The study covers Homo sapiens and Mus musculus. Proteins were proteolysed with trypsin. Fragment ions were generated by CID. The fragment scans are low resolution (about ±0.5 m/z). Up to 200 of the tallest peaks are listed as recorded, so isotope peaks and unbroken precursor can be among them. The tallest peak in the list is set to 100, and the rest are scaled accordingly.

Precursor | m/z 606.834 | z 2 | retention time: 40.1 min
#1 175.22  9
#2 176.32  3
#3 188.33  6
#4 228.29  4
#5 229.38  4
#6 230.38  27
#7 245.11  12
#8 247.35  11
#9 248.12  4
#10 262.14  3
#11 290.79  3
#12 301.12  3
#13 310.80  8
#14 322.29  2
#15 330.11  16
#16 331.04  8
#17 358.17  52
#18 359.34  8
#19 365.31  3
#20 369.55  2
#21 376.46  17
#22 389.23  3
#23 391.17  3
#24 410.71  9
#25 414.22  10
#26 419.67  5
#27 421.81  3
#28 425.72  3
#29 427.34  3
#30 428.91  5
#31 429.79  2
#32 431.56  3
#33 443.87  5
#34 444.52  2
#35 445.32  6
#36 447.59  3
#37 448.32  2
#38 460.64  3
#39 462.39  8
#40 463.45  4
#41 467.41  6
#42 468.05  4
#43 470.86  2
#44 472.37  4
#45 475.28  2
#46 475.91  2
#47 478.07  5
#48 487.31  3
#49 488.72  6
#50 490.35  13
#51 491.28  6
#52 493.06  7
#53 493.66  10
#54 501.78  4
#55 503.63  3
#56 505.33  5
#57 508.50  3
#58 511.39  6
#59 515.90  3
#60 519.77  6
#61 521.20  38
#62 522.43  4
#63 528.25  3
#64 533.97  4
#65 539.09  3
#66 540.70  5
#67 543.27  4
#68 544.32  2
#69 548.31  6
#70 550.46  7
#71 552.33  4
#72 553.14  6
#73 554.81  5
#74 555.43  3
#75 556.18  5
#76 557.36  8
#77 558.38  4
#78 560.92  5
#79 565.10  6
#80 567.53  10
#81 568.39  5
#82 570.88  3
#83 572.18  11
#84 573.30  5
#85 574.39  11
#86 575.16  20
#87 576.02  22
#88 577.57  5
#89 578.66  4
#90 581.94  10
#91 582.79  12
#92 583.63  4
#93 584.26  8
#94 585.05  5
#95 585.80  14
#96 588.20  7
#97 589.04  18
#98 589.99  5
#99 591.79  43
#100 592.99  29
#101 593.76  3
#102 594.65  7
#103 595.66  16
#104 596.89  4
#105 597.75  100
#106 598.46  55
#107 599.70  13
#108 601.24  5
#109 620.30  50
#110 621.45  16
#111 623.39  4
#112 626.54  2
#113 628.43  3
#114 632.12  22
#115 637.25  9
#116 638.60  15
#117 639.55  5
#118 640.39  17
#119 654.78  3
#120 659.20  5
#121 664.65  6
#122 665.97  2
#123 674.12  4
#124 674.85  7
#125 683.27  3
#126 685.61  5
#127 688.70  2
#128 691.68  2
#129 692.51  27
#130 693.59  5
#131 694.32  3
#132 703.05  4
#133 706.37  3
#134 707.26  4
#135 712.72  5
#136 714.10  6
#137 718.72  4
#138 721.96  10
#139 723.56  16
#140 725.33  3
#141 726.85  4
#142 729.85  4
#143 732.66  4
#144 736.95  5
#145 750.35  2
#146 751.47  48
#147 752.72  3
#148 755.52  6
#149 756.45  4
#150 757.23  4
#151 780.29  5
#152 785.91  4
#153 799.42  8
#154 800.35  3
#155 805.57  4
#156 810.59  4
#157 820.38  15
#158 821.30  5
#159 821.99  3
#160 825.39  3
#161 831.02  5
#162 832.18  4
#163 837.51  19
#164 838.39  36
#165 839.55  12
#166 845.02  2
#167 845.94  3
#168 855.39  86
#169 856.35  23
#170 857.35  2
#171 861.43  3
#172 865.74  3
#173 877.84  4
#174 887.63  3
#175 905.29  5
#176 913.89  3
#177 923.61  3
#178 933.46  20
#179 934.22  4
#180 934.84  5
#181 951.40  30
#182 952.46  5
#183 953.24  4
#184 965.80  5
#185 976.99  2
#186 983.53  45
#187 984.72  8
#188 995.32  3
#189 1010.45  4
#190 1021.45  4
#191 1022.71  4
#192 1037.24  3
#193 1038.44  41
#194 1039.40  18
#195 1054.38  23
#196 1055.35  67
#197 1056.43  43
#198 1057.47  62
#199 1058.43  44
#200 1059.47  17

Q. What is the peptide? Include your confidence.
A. (tmt)-QYVMSLSR, secure

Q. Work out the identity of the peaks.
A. 245.11 = y2-NH3 | 262.14 = y2 | 330.11 = a1 | 358.17 = b1 | 359.34 = b1 M+1 | 521.20 = b2 | 597.75 = parent-H2O++ | 620.30 = b3 | 621.45 = b3 M+1 | 751.47 = b4 | 820.38 = b5-H2O | 838.39 = b5 | 839.55 = b5 M+1 | 855.39 = y7 | 856.35 = y7 M+1 | 933.46 = b6-H2O | 951.40 = b6 | 952.46 = b6 M+1 | 1021.45 = b7-NH3 | 1038.44 = b7 | 1039.40 = b7 M+1

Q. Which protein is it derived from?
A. EEF1A lysine methyltransferase 2 (Eef1akmt2, Q9D853, Mus musculus), residues 172 to 179.